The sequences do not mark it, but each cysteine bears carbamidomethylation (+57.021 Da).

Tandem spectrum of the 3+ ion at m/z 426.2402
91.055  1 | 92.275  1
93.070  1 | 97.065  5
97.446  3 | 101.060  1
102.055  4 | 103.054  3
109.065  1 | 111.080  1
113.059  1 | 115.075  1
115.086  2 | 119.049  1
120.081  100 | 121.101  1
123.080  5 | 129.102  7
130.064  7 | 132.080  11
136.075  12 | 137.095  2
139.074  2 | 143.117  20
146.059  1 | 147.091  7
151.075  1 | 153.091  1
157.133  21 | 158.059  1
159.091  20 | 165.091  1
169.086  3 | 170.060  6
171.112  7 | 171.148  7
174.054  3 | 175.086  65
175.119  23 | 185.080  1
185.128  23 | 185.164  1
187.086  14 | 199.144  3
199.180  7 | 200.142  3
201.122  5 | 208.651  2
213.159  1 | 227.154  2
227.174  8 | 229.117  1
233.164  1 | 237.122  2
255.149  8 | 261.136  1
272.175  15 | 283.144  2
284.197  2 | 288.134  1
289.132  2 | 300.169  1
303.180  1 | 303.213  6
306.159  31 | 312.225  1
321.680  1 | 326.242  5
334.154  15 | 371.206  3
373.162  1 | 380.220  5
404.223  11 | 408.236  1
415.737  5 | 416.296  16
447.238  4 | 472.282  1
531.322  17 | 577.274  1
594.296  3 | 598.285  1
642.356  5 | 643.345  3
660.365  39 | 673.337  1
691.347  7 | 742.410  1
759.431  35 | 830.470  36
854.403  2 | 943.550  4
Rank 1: FWLAVEDLKR (confidence 99%)
Calculated mass: 1275.6976 Da; Cleavages seen: 8 of 9; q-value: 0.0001; Observed mass: 1275.699 Da; Residues the ladder does not order: F1-W2
Ions assigned:
E immonium	102.06
F immonium	120.08
internal-AV-CO	143.12
internal-LA-CO	157.13
W immonium	159.09
internal-AV	171.11
y1	175.12
internal-LA	185.13
y3-NH3++	200.14
internal-VE-CO	201.12
y3++	208.65
internal-VE	229.12
internal-WL-CO	272.18
internal-LAV	284.20
internal-WL	300.17
y2	303.21
a2	306.16
y5-H2O++	321.68
b2	334.15
internal-WLA	371.21
y6++	380.22
y7++	415.74
y3	416.30
b3	447.24
y8++	472.28
y4	531.32
y5-H2O	642.36
y5-NH3	643.35
y5	660.37
y6-NH3	742.41
y6	759.43
y7	830.47
y8	943.55

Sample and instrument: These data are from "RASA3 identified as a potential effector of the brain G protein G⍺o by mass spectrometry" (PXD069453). The sample material stems from Mus musculus. Sample conditions: material: whole brain lysate immunoprecipitate; treatment: anti-Gαo IP, GTPγS; dose: 100 µM nucleotide; extract: gel plug in-gel tryptic digest. For digestion, trypsin was used. The measurements used Q Exactive Plus as the mass spectrometer and HCD for fragmentation.